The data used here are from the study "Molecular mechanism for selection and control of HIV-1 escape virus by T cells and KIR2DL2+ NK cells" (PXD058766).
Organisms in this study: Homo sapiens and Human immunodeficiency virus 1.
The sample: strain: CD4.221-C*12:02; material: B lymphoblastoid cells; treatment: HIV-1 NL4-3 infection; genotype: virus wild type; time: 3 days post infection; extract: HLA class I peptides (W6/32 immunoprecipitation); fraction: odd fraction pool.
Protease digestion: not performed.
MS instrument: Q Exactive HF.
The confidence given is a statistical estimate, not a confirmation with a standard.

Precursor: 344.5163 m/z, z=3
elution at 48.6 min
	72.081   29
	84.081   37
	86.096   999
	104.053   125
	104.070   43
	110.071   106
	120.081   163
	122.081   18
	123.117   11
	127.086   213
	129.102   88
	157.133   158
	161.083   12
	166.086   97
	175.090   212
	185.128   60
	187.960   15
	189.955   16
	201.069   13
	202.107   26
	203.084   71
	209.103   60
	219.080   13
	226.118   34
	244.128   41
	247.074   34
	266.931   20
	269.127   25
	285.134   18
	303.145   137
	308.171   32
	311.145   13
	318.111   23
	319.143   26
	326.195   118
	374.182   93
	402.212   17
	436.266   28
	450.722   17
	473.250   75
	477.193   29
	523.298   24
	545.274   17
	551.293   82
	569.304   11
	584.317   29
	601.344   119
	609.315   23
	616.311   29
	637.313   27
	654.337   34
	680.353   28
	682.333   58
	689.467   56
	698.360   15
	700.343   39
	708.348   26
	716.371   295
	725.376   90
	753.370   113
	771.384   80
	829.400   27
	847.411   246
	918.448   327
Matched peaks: 166.086: y1 +F; 303.145: y2 +H; 374.182: y3 +A; 473.250: y4 +V; 601.344: y5 +K; 716.371: y6 +D; 847.411: y7 +M; 918.448: y8 +A; 185.128: b2 +LA; 285.134: y2-H2O; 584.317: y5-NH3; 698.360: y6-H2O; 829.400: y7-H2O; 450.722: y8-H2O 2+; 157.133: a2; 175.090: internal-AM-CO; 203.084: internal-AM; 209.103: internal-AH; 219.080: internal-MD-CO; 244.128: internal-DK; 247.074: internal-MD; 308.171: internal-VAH; 318.111: internal-AMD; 436.266: internal-KVAH; 72.081: imm(V); 84.081: imm(K-NH3); 86.096: imm(L/I); 104.053: imm(M); 110.071: imm(H); 120.081: imm(F)
ID: LAMDKVAHF
Chance of being right: 99%
Modifications: none; Formula: C47H74N12O12S; Intensity explained: 71%; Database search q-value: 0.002; From protein: Tectonic-like complex member MKS1 (MKS1, Q9NXB0); Location: 363-371; Protein's organism: Homo sapiens